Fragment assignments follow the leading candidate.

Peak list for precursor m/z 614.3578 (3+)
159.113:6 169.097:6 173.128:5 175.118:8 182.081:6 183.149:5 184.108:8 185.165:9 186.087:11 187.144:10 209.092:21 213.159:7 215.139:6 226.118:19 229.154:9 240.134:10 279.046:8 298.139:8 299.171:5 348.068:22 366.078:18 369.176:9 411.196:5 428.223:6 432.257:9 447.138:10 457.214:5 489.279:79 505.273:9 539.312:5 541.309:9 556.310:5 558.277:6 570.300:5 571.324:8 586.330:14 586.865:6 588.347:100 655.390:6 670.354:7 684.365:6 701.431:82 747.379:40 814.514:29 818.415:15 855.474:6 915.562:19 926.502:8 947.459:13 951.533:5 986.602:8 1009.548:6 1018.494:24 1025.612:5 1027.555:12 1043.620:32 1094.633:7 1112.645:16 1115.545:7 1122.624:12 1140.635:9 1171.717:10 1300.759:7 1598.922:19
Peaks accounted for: 175.118 (y1), 185.165 (internal-IV-CO), 186.087 (internal-GQ), 187.144 (internal-TI-CO), 213.159 (internal-IV), 215.139 (internal-TI), 226.118 (b2-NH3), 299.171 (internal-GQI), 411.196 (b4-NH3), 428.223 (b4), 432.257 (y4), 489.279 (y5), 505.273 (b10-H2O++), 541.309 (b5), 571.324 (y6-NH3), 588.347 (y6), 670.354 (b6), 701.431 (y7), 814.514 (y8), 855.474 (b8), 915.562 (y9), 926.502 (b9), 986.602 (y10), 1009.548 (b10-H2O), 1025.612 (y11-H2O), 1027.555 (b10), 1043.620 (y11), 1112.645 (a11), 1122.624 (b11-H2O), 1140.635 (b11), 1171.717 (y12), 1300.759 (y13), 1598.922 (y16)
Potential peptides:
* NKGQIEKGATIIVGTVGR (99%)
Modifications: none
Chemical formula: C79H141N25O25
Calculated monoisotopic mass: 1840.0530 Da
Precursor mass error: -0.8 ppm
Matched intensity: 65%
Bonds covered: 13 of 17
Precursor neutral mass: 1840.052 Da
Specificity: one end was not made by the enzyme

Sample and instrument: Species of origin: Caenorhabditis elegans. Recorded for this sample: strain: syp-4::ha(ie29); gfp::cosa-1(meIs8); genotype: HA-tagged SYP-4, GFP-tagged COSA-1; material: meiotic nuclei from germline; time: young adult (48 hours after L1); medium: peptone-enriched nematode growth medium with E. coli OP50; treatment: bait: anti-HA antibody (SYP-4::HA); extract: anti-HA immunoprecipitation, in-gel digestion. Proteolysis was carried out with chymotrypsin.